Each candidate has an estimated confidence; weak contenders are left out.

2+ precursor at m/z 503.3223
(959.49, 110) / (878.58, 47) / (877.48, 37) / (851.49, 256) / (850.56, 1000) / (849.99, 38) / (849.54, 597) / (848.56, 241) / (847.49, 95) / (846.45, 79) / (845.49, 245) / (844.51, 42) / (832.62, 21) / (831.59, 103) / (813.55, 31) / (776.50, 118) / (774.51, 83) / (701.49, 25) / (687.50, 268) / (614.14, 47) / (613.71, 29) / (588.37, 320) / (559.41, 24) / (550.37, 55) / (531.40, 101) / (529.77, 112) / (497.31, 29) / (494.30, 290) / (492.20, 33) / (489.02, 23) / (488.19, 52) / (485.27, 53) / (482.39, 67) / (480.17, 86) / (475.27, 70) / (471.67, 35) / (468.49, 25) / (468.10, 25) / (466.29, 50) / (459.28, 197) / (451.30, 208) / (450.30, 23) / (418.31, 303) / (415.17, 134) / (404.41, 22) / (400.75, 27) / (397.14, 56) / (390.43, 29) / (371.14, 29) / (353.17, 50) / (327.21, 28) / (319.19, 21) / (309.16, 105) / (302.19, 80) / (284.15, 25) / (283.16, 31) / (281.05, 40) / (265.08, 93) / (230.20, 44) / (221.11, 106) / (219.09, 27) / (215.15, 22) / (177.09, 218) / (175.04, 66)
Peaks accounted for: y1 = 175.04; y3 = 319.19; y5 = 475.27; b2 = 531.40; b4 = 687.50; b5 = 774.51; b6 = 831.59; y2-NH3 = 215.15; y3-NH3 = 302.19; b6-H2O = 813.55; a1 = 390.43; y4 or b1 = 418.31; y6 or b3 = 588.37; parent-H2O²⁺ = 494.30; b6 isotope = 832.62
Potential peptides: {"[TMTpro]-IIGVSGR": "probable, 90%", "[TMTpro]-LGVLSGR": "unlikely, 10%"}
The fragments do not clearly separate these candidates.
PTMs: a TMTpro tag on the N-terminus
Molecular formula: C38[13C]7H81N11[15N]2O12
Theoretical neutral mass: 1004.6303 Da
Error: -0.3 ppm
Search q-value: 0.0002
Protein match: Aminotransferase, DegT family (KY5_6967c, A0A291QKK9)
Organism: Streptomyces formicae
Residues the ladder does not order: I1-I2, G3-V4

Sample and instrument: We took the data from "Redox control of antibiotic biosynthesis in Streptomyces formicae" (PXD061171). Sample organism: Streptomyces formicae. Sample conditions: material: whole-cell biomass; medium: SFM agar; time: 5 days growth. Protein cleavage by trypsin. The measurements used Orbitrap Eclipse as the mass spectrometer and CID for fragmentation. Fragments were measured at unit resolution, so match them within 0.5 m/z.